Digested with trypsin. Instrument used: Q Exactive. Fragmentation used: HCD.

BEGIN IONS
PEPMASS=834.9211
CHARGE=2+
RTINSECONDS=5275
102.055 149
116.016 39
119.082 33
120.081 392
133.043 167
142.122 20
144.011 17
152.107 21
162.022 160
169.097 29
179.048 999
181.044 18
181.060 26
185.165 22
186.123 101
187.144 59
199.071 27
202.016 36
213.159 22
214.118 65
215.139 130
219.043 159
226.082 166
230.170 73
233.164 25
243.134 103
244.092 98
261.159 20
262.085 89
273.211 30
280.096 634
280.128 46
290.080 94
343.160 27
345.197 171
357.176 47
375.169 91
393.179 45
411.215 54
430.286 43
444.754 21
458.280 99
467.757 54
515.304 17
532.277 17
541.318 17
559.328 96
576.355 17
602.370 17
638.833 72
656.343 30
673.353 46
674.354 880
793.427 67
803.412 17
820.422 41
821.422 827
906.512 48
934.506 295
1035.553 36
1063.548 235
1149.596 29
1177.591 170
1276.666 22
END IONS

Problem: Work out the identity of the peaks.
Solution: 179.048 y1 +C(cam), 280.096 y2 +T, 393.179 y3 +L, 345.197 b1 +(tmt)-D, 458.280 b2 +L, 559.328 b3 +T, 674.354 b4 +D, 821.422 b5 +F, 934.506 b6 +L, 1063.548 b7 +E, 1177.591 b8 +N, 1276.666 b9 +V, 262.085 y2-H2O, 375.169 y3-H2O, 541.318 b3-H2O, 656.343 b4-H2O, 803.412 b5-H2O, 430.286 a2, 793.427 a5, 906.512 a6, 1035.553 a7, 1149.596 a8, 185.165 int(VL-CO), 186.123 int(NV-CO), 187.144 int(LT-CO), 213.159 int(VL), 214.118 int(NV), 215.139 int(LT), 226.082 int(EN-H2O), 233.164 int(FL-CO), 243.134 int(LE), 244.092 int(EN), 261.159 int(FL), 343.160 int(ENV), 357.176 int(LEN), 102.055 imm. E, 120.081 imm. F, 133.043 imm. C(cam), 230.170 tag ion

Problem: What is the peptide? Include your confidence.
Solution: (tmt)-DLTDFLENVLTC(cam)
Probability correct: 99%
Alternative assignments: none found

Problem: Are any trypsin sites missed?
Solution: Missed cleavages: none.